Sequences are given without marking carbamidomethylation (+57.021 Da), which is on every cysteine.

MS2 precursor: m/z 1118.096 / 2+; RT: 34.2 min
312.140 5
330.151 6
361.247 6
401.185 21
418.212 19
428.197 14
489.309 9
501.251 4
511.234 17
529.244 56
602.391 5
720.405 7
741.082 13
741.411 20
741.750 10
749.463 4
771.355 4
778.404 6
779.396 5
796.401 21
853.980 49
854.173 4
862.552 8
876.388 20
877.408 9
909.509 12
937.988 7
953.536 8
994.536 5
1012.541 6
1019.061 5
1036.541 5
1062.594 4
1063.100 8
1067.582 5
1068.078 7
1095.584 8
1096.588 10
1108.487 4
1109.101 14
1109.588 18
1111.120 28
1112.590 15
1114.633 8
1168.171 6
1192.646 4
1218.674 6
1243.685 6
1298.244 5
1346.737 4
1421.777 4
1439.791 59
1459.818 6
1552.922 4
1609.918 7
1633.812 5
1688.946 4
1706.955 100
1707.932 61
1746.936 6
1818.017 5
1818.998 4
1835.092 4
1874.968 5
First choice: TPMAQPGLPVEHDLFIQLTK (secure)
Intensity explained: 63%
Bond coverage: 15 of 19
From protein: Myo-inositol-1-phosphate synthase (MXAN_0452, Q1DF51)
Location: 395-414
Species: Myxococcus xanthus
Measured neutral mass: 2234.177 Da
Order not shown by the fragments: G7-L8, P9-V10, H12-D13, T19-K20
Identified fragments:
1706.96,y15
1439.79,y12
529.24,b5
853.98,y15++
796.40,b8
401.19,b4
1109.59,p-NH3++
511.23,b5-H2O
1109.10,p-H2O++
909.51,y16-NH3++
489.31,y4
1114.63,y9
953.54,y17++
862.55,y7
1068.08,y19++ iso1
720.41,y12++
937.99,b17++
1609.92,y14
778.40,b8-H2O
330.15,b3
1746.94,b16
361.25,y3
1243.69,y10
312.14,b3-H2O
1019.06,y18++
1818.02,y16-NH3
1874.97,b17
602.39,y5
994.54,b18++
779.40,b8-NH3
1067.58,y19++
1036.54,b19-NH3++
1633.81,b15
749.46,y6
501.25,a5
1421.78,y12-H2O
1688.95,y15-H2O

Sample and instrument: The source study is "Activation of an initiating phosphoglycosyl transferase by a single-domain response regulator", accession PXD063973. The sample derives from Myxococcus xanthus DK 1622. The study asks how the phosphorylated single-domain response regulator EpsW activates exopolysaccharide biosynthesis in Myxococcus xanthus. It compares whole-cell proteomes of an epsW deletion mutant and wild type, and uses MiniTurbo proximity labelling (mTurbo-EpsW versus an sfGFP-mTurbo control) in wild type, difE and difD difG mutant backgrounds to find EpsW interaction partners. Experimental condition: strain: DK1622 background; material: cells. Protein cleavage by trypsin. How were the spectra acquired? On Orbitrap Exploris 480, using HCD.